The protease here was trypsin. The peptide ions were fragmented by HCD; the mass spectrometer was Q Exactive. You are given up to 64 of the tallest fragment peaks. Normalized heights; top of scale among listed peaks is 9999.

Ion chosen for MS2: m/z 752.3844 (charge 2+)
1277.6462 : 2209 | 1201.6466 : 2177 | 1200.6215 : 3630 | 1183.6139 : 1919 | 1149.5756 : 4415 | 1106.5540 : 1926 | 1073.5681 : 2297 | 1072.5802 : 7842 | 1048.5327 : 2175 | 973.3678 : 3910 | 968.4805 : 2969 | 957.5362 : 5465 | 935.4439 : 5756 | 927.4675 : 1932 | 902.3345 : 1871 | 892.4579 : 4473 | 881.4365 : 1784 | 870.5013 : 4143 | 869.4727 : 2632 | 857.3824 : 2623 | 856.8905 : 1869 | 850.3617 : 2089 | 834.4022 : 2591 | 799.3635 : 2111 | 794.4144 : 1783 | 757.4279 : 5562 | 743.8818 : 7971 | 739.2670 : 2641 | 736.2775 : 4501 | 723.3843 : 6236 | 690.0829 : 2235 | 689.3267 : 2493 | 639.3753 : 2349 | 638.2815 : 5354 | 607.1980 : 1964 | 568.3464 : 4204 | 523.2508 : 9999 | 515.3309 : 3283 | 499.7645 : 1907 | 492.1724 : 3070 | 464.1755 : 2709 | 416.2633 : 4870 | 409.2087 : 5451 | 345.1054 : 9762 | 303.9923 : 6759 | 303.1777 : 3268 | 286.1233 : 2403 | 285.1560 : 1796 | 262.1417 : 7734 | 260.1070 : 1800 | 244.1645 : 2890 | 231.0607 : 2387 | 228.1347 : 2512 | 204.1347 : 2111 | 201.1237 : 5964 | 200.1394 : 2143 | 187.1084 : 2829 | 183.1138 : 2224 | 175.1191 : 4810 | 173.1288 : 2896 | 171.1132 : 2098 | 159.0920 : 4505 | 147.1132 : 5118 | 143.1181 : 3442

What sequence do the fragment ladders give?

With m/z 752.3844 and charge 2+, the precursor has a neutral mass of 1502.754 Da.

Stepping through the y ions from the C-terminus, beginning from water plus a proton (19.018):
y1 175.1191: +156.1013 = R
y2 303.1777: +128.0586 = Q
y3 416.2633: +113.0856 = L/I
y4 515.3309: +99.0676 = V
y6 757.4279: +242.0970 = perhaps N + Q (order unknown)
y7 870.5013: +113.0734 = L/I
y8 957.5362: +87.0349 = S
y9 1072.5802: +115.0440 = D
y10 1200.6215: +128.0413 = Q
Step from the final y ion to the whole peptide (MH+): 303.14 = perhaps M(+15.99) + R (order unknown)

Result: [gap 303.14]QDSL[gap 242.0970]VLQR, incomplete where a mass is shown. L = Leu or Ile.

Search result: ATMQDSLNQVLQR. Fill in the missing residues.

303.14 Da is ATM, whose residues add up to 303.125.
242.0970 Da is NQ, whose residues add up to 242.102.
Its calculated mass is 1502.751 Da, and the precursor gives 1502.754.

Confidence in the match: confident, 99%
Annotated peaks: 175.1191 [y(1) +R] | 303.1777 [y(2) +Q] | 416.2633 [y(3) +L] | 515.3309 [y(4) +V] | 757.4279 [y(6) +NQ] | 870.5013 [y(7) +L] | 957.5362 [y(8) +S] | 1072.5802 [y(9) +D] | 1200.6215 [y(10) +Q] | 1183.6139 [y(10)-NH3] | 286.1233 [b(3)-H2O] | 743.8818 [precursor-NH3²⁺]